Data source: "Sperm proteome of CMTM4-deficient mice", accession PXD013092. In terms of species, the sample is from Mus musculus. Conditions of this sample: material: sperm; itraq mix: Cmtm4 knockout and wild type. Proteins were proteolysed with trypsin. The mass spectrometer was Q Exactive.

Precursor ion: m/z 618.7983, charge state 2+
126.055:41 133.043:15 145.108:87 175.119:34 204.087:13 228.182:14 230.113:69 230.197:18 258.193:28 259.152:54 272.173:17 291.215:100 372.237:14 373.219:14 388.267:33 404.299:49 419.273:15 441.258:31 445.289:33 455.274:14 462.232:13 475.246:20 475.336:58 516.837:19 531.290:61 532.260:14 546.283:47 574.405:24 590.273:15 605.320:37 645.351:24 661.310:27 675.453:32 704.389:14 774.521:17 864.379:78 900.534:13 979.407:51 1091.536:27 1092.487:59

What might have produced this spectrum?
[+144.1021]-IN[+0.9840]GC[+57.0215]AIQC[+57.0215]R
Conf.: 0.99
Alternatives: none

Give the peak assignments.
cleaved tag	145.108
y7	864.379
y8	979.407
y1	175.119
b1	258.193
b5	661.310
a1	230.197
immonium C(cam)	133.043
b4	590.273
b2	373.219

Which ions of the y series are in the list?
y1, y7 and y8.